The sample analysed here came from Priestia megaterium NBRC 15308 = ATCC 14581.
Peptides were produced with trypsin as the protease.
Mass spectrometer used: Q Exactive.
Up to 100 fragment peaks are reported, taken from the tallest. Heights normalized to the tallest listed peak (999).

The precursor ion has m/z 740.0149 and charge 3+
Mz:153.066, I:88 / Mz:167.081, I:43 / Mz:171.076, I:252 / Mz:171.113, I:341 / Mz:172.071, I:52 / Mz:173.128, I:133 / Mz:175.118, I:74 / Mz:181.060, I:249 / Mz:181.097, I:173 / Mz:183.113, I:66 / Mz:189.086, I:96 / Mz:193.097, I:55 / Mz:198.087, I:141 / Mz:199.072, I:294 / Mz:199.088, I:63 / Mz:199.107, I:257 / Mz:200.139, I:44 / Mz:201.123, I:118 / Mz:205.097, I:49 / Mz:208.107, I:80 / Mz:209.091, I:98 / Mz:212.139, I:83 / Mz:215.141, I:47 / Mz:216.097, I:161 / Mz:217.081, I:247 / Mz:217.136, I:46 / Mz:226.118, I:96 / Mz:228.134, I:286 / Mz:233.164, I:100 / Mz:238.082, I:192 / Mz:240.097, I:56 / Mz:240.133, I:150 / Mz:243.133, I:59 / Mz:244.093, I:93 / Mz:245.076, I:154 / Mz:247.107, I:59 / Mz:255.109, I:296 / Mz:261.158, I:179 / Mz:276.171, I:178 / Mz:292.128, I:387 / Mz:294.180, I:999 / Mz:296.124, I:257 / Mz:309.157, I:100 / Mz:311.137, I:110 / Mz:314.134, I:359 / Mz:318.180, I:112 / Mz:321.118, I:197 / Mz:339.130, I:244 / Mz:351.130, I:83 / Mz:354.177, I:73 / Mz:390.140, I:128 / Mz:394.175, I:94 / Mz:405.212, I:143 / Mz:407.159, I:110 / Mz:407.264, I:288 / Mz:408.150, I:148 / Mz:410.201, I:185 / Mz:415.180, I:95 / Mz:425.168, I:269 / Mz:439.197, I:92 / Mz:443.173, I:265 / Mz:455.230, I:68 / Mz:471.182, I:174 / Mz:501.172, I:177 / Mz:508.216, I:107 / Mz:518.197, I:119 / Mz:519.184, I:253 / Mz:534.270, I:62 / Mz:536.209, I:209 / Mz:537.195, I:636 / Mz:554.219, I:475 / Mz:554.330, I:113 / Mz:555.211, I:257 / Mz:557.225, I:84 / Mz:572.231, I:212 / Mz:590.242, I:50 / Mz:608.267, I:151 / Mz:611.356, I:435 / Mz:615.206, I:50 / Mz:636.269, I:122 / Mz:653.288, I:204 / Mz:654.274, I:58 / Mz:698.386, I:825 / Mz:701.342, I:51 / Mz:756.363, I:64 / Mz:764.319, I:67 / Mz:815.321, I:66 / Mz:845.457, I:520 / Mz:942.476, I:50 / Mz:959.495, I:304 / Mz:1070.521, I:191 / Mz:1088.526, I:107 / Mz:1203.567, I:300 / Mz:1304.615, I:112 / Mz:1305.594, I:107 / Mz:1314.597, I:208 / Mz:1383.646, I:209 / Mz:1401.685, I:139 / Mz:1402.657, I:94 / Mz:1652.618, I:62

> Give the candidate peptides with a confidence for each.
ESTNGTVQPTDENFSGFIFK - high, 99%

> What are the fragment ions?
294.180 = y2 +FK | 407.264 = y3 +I | 554.330 = y4 +F | 611.356 = y5 +G | 698.386 = y6 +S | 845.457 = y7 +F | 959.495 = y8 +N | 1088.526 = y9 +E | 1203.567 = y10 +D | 1304.615 = y11 +T | 1401.685 = y12 +P | 701.342 = y12 2+ | 217.081 = b2 +ES | 590.242 = b6 | 276.171 = y2-H2O | 942.476 = y8-NH3 | 1070.521 = y9-H2O | 1383.646 = y12-H2O | 756.363 = y13-H2O 2+ | 199.072 = b2-H2O | 471.182 = b5-H2O | 572.231 = b6-H2O | 189.086 = a2 | 292.128 = int(FSG) | 296.124 = int(PTD-H2O) | 314.134 = int(PTD) | 318.180 = int(GFI) | 405.212 = int(SGFI) | 439.197 = int(FSGF) | 443.173 = int(PTDE)

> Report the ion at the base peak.
m/z 294.180 is assigned as y2, that is, the last 2 residues (FK), charge 1+.

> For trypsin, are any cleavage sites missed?
None.